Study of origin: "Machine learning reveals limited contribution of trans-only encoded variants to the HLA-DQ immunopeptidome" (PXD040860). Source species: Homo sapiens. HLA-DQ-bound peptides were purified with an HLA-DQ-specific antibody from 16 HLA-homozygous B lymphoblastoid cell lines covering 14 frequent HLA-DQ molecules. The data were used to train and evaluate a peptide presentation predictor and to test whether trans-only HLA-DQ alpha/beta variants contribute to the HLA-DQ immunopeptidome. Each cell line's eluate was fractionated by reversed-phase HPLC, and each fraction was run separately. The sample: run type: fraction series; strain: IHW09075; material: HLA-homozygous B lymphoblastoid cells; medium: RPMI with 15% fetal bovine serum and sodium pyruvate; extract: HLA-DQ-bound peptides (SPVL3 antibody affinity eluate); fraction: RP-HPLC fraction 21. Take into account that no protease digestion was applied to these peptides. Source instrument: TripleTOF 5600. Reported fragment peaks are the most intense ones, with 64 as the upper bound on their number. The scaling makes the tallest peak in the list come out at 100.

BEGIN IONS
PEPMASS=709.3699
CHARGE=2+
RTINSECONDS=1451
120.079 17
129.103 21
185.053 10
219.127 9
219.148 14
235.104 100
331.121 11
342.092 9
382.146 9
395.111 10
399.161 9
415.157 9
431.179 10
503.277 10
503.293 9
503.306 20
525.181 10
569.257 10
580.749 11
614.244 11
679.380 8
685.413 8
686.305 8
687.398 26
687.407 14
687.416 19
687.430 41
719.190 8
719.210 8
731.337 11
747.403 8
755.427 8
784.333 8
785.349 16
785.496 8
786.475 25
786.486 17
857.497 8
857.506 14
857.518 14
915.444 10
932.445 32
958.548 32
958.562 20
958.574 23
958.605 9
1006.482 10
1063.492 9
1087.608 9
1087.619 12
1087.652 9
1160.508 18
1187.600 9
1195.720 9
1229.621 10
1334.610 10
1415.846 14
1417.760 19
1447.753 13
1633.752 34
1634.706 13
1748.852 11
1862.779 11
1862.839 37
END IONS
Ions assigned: y5 at 503.29, y7 at 687.42, y8 at 786.49, y9 at 857.52, y10 at 958.57, y11 at 1087.61, b3 at 331.12, b7 at 731.34, b9 at 915.44, b12 at 1229.62, b2-H2O at 185.05, b6-H2O at 614.24, b8-H2O at 784.33, b8-NH3 at 785.35
Putative IDs:
  DSQETAVAIASRLG - 99%
Mods: none | Chemical formula: C58H100N18O23 | Calculated monoisotopic mass: 1416.7209 Da | Share of listed intensity explained: 18% | Backbone bonds with an ion: 7 of 13 | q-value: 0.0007 | Species: Homo sapiens | Residues the ladder does not order: D1-Q3, A8-I9, A10-R12, L13-G14